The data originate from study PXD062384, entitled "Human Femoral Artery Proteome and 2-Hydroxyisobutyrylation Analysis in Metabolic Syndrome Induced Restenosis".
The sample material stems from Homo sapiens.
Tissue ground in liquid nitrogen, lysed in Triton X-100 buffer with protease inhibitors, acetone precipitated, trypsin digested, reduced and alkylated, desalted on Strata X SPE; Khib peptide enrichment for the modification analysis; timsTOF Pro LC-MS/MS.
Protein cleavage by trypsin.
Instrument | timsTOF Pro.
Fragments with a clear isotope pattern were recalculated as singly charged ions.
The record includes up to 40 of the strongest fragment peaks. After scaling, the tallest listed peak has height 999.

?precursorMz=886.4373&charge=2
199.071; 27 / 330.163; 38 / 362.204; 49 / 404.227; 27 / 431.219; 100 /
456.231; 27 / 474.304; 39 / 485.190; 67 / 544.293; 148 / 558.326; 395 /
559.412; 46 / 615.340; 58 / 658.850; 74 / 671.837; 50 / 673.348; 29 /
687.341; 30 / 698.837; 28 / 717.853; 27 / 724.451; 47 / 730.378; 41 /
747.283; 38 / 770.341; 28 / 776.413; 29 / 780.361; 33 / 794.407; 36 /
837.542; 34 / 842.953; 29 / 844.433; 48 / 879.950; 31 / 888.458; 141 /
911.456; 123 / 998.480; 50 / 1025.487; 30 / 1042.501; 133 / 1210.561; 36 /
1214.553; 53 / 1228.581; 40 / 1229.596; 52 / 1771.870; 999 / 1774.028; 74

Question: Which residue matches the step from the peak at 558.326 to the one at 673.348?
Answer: A residue mass of 115.027, that of aspartate (D), matches the observed gap of 115.022.

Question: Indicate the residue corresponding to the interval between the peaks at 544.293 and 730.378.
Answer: The distance between the peaks is 186.085, which fits the residue mass of tryptophan (W), 186.079.

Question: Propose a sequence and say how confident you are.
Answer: TSLELWMHTDPVSQK
Confidence: 0.99
Not ruled out: none in contention

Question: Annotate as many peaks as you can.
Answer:
- y3, 362.204
- y5, 558.326
- y6, 673.348
- y8, 911.456
- y8^2+, 456.231
- y9, 1042.501
- y10, 1228.581
- b4, 431.219
- b5, 544.293
- b6, 730.378
- b8, 998.480
- b10, 1214.553
- y10-H2O, 1210.561
- parent, 1771.870

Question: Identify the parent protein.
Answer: Nicastrin (NCSTN, Q92542), residues 372 to 386.

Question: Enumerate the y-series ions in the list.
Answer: y3, y5, y6, y8, y9 and y10.